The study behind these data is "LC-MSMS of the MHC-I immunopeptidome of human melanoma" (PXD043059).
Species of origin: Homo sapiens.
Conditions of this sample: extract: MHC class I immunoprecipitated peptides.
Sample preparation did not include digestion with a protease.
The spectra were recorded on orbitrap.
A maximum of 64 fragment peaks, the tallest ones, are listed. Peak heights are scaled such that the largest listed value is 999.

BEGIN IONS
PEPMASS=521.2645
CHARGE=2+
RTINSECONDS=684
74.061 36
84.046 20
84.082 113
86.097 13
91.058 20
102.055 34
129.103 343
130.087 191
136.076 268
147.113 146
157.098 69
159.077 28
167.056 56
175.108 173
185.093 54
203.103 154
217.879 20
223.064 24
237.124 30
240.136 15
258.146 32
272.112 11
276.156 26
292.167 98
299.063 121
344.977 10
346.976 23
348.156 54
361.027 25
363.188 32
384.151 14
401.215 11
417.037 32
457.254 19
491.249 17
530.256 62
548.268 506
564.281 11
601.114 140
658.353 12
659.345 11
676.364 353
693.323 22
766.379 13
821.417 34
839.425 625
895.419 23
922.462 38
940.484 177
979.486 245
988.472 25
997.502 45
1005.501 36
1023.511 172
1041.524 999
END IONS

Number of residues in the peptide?
A total of 10 residues.

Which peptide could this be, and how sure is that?
TTYKGGASEK
Estimated probability: 99%

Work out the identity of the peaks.
1041.524 (p+); 839.425 (y8+); 548.268 (y6+); 676.364 (y7+); 129.103 (y1-H2O+); 136.076 (imm. Y); 130.087 (y1-NH3+); 940.484 (y9+); 175.108 (a2+); 203.103 (b2+); 147.113 (y1+); 84.082 (imm. K-NH3); 292.167 (int. YK); 530.256 (y6-H2O+); 185.093 (b2-H2O+); 348.156 (b3-H2O+); 922.462 (y9-H2O+); 74.061 (a1+); 821.417 (y8-H2O+); 102.055 (imm. E); 363.188 (y3+); 258.146 (y2-H2O+); 237.124 (y5-H2O++); 159.077 (int. AS); 276.156 (y2+); 895.419 (b9+); 84.046 (imm. E-H2O); 491.249 (y5+); 766.379 (b8+); 658.353 (y7-H2O+); 659.345 (y7-NH3+)

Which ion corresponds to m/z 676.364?
The peak at m/z 676.364 is assigned to y7+, which represents the last 7 residues (KGGASEK), charge 1+.